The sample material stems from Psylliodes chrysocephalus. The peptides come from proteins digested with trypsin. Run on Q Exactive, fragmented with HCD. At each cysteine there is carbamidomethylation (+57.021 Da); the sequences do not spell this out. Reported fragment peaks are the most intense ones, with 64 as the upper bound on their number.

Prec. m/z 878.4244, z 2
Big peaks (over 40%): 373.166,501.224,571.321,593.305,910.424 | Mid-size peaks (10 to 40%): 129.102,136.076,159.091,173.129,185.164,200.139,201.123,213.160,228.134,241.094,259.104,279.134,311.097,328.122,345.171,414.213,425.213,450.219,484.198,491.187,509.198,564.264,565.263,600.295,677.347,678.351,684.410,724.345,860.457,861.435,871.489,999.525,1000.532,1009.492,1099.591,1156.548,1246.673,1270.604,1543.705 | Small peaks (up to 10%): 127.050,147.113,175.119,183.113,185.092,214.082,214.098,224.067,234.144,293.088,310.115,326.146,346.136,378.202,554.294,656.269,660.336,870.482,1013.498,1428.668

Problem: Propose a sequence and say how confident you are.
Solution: {"LVDGTNFVWMPYGTR": "high, 90%"}

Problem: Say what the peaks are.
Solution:
| m/z | ion |
|---|---|
| 136.076 | Imm-Y |
| 159.091 | Imm-W |
| 175.119 | y1 |
| 185.164 | a2 |
| 213.160 | b2 |
| 564.264 | FVWM internal |
| 593.305 | y5 |
| 600.295 | b6 |
| 724.345 | y6 |
| 910.424 | y7 |
| 1009.492 | y8 |
| 1270.604 | y10 |
| 1428.668 | y12 |
| 1543.705 | y13 |

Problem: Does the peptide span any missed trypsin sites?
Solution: No missed sites.

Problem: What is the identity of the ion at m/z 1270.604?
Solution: The identity of the m/z 1270.604 peak is y10: the last 10 residues (NFVWMPYGTR), charge 1+.

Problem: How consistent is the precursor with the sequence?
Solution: From the calculated m/z, 878.4298, an error of -6.1 ppm follows.